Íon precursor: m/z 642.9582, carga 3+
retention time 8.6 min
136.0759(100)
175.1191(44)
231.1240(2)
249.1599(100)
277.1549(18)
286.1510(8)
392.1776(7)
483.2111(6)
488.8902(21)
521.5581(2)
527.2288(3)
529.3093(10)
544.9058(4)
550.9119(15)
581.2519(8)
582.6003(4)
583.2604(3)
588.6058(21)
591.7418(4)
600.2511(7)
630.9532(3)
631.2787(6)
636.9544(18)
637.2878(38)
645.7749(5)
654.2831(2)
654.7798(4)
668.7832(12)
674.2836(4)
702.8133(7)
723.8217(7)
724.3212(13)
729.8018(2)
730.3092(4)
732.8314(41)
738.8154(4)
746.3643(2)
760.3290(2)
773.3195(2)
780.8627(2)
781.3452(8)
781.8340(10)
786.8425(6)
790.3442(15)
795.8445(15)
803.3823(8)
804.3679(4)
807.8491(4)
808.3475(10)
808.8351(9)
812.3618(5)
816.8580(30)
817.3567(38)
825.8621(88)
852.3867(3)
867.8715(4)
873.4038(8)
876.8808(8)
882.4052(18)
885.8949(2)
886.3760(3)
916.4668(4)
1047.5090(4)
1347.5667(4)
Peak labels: none
Proposed peptide: no peptide assigned
Measured neutral mass: 1925.853 Da

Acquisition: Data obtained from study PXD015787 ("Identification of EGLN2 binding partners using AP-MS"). Sample origin: Homo sapiens. The proteins had been digested by trypsin. Precursors were fragmented using HCD; instrument: Q Exactive.